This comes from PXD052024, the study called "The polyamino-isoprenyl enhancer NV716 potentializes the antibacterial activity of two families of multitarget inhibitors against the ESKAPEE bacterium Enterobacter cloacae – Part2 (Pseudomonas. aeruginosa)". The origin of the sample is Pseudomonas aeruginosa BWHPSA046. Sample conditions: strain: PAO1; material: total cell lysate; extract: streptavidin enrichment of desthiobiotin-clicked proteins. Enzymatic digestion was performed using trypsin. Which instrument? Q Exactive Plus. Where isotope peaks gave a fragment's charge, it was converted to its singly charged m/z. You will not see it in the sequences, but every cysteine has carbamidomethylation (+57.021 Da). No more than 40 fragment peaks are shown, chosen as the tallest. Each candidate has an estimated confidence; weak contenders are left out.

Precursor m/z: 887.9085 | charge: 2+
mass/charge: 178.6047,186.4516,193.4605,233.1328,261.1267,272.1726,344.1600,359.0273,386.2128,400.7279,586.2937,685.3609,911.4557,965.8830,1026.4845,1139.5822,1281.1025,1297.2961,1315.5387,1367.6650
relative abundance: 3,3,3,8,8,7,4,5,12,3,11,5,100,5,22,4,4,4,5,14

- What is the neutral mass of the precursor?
  A neutral mass of 1773.802 Da follows from (m/z − 1.00728) × 2.

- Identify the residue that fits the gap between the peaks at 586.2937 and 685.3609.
  The residue matching the gap of 99.0672 is valine (V), residue mass 99.0684.

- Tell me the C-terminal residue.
  It is arginine (R).

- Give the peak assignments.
  - 272.1726: y2
- 386.2128: y3
- 586.2937: y5
- 685.3609: y6
- 911.4557: y8
- 1026.4845: y9
- 1139.5822: y10
- 1367.6650: y12
- 261.1267: b2
- 233.1328: a2

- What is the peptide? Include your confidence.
  M(+15.99)LM(+15.99)NNLDPEVAENPR
Certainty: confident

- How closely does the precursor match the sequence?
  The mass error is -0.1 ppm, as the calculated m/z is 887.9086.

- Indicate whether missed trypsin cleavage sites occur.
  There are none.